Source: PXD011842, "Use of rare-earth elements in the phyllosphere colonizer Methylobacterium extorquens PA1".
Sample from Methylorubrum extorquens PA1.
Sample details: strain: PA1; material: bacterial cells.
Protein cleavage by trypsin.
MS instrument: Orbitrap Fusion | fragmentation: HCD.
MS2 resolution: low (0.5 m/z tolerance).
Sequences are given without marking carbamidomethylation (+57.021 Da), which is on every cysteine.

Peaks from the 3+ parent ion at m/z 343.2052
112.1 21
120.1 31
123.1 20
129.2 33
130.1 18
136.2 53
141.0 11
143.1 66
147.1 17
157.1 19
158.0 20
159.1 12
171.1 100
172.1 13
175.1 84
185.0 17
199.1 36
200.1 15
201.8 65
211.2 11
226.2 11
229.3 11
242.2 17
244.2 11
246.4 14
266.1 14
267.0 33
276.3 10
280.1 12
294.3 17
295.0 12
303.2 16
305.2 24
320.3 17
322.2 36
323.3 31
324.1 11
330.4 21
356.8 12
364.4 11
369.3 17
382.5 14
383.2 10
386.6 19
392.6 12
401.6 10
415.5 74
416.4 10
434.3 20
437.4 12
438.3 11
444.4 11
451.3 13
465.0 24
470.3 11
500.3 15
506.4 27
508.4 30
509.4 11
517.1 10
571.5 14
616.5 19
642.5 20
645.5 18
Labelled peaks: 171.1 = a2, 175.1 = y1, 199.1 = b2, 201.8 = y3 2+, 295.0 = y5 2+, 330.4 = y6 2+, 369.3 = b4, 415.5 = y8 2+, 465.0 = y9 2+, 517.1 = y4
Proposed peptide: VVGLAADARR
Confidence: almost certain
Error: +0.3 ppm
Matched intensity: 31%
Cleavages seen: 7 of 9
Protein match: DNA repair protein RecN (recN, A0AAX3W9F3)
Protein positions: 528-537
Taxon: Methylorubrum extorquens
Order not fixed by the main ion series: G3-L4, A8-R9